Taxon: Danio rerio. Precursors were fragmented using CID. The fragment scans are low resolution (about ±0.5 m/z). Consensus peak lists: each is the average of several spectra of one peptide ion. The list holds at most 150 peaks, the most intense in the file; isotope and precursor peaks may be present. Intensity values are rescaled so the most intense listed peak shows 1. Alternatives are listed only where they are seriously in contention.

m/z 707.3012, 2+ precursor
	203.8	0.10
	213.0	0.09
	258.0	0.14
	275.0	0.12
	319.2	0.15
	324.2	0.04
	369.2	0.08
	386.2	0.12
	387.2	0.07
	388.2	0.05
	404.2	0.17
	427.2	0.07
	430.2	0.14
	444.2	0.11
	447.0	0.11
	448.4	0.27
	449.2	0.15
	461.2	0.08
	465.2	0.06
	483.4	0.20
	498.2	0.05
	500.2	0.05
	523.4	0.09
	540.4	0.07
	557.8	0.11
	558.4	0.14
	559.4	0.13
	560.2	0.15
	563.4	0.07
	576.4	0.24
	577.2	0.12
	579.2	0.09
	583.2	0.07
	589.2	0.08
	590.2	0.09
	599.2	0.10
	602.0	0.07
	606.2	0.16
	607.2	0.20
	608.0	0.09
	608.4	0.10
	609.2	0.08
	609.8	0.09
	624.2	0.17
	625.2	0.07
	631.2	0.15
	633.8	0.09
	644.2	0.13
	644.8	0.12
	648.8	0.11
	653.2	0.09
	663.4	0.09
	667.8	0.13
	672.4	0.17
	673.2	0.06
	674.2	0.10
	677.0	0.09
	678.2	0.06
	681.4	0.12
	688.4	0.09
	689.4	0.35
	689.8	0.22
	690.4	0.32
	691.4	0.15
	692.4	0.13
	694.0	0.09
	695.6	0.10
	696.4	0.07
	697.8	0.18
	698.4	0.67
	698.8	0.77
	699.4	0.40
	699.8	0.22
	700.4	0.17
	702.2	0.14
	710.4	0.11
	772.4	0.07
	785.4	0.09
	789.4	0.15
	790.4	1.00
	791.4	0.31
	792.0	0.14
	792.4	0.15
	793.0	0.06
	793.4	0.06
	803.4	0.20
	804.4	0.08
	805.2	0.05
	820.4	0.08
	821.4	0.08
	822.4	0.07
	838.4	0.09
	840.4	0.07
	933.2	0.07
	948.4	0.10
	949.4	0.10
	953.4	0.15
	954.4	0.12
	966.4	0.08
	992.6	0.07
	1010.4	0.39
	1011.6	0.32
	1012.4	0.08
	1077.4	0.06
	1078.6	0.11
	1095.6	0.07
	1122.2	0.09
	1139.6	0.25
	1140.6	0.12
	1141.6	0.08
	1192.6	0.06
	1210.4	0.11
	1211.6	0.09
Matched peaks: 258.0 b2-NH3, 275.0 b2, 319.2 y3, 386.2 b3-H2O, 404.2 b3, 444.2 b4-NH3, 448.4 y4, 461.2 b4, 576.4 y5, 606.2 b5-H2O, 607.2 b5-NH3, 624.2 b5, 625.2 b5 M+1, 672.4 y6-NH3, 689.4 y6, 698.4 precursor-H2O^2, 772.4 y7-H2O, 790.4 y7, 791.4 y7 M+1, 820.4 b7-H2O, 821.4 b7-NH3, 838.4 b7, 948.4 b8-H2O, 949.4 b8-NH3, 953.4 y8, 966.4 b8, 992.6 y9-H2O, 1010.4 y9, 1011.6 y9 M+1, 1077.4 b9-H2O, 1095.6 b9, 1139.6 y10, 1140.6 y10 M+1, 1192.6 b10-H2O, 1210.4 b10, 1211.6 b10 M+1
Peptide candidates:
1. C[Carbamidomethyl]NEGYTLQEDGK	0.99
Calculated monoisotopic mass: 1412.5878 Da
Share of listed intensity explained: 43%
Backbone bonds with an ion: 9 of 11
Residues whose order the peaks leave open: C1-N2, G11-K12